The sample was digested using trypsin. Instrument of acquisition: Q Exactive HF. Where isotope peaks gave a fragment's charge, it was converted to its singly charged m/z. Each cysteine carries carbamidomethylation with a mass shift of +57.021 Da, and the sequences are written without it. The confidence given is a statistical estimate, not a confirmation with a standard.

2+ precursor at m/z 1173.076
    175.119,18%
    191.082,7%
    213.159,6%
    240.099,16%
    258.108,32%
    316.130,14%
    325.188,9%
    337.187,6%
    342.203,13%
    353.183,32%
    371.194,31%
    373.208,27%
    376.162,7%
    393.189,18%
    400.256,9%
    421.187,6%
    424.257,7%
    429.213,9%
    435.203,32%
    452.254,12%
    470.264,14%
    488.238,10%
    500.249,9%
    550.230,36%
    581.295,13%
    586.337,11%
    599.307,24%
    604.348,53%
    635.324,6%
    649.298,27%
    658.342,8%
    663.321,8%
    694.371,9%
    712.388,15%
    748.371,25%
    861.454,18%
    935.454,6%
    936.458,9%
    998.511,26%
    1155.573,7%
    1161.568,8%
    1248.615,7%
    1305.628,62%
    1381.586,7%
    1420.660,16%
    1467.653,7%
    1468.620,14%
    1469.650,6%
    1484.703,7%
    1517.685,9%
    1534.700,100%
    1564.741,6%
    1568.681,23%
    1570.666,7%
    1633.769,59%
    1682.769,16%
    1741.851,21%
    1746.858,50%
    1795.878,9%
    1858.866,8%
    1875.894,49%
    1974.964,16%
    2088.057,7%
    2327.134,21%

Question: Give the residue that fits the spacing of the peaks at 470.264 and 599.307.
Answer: A gap of 129.043 fits glutamate (E), residue mass 129.043.

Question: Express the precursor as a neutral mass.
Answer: Take the m/z, subtract 1.00728, multiply what remains by 2, and you get 2344.137 Da.

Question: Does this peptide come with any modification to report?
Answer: No, none.

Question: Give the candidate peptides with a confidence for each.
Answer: EQLVELVNDGSYHLVVDMER
Confidence in the match: 0.99
Not ruled out: none in contention

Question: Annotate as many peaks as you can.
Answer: 175.119 y1, 213.159 int(LV), 240.099 b2-H2O, 258.108 b2, 342.203 int(LVE), 353.183 b3-H2O, 371.194 b3, 435.203 y3, 452.254 b4-H2O, 470.264 b4, 550.230 y4, 581.295 b5-H2O, 599.307 b5, 649.298 y5, 694.371 b6-H2O, 712.388 b6, 748.371 y6, 861.454 y7, 998.511 y8, 1161.568 y9, 1248.615 y10, 1305.628 y11, 1420.660 y12, 1484.703 b13, 1517.685 y13-NH3, 1534.700 y13, 1633.769 y14, 1746.858 y15, 1858.866 y16-NH3, 1875.894 y16, 1974.964 y17, 2088.057 y18

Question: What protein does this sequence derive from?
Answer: Anti-sigma factor antagonist (rsbV5, A0ABY3Z156), residues 32 to 51.

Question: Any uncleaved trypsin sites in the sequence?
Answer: No missed cleavages.

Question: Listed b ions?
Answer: b2, b3, b4, b5, b6 and b13.